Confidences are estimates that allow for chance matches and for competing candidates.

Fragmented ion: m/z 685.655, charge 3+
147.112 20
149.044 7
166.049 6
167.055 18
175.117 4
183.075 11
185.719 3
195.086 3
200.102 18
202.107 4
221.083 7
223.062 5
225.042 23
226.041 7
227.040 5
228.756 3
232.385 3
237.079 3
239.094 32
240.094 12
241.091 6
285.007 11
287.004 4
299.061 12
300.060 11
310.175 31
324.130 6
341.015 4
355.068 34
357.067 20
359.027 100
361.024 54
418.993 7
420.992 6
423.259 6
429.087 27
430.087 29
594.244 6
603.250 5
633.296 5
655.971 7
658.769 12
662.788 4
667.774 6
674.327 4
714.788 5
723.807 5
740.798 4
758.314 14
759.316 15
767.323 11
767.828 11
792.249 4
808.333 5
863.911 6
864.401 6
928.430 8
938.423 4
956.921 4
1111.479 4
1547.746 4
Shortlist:
1) AQEGHITRDDC[+57.0215]YSVLYK (90%)
Modifications: carbamidomethylation on C11 | Share of listed intensity explained: 23% | Backbone bonds with an ion: 7 of 16 | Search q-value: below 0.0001 | Measured neutral mass: 2053.943 Da
Peak assignments:
- 147.112: y1+
- 310.175: y2+
- 423.259: y3+
- 863.911: y14++
- 928.430: y15++
- 200.102: b2+
- 723.807: b12++
- 767.323: b13++
- 183.075: b2-NH3+
- 714.788: b12-H2O++
- 758.314: b13-H2O++
- 808.333: b14-NH3++
- 864.401: b15-H2O++
- 324.130: internal EGH
- 767.828: b13++ 13C

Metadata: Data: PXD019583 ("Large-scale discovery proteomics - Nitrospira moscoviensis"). Taxonomy: Nitrospira moscoviensis. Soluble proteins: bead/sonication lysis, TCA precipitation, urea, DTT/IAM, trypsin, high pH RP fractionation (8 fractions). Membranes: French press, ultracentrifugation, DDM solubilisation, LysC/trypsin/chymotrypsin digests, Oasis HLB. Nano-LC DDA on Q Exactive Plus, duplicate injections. The digest was prepared with trypsin.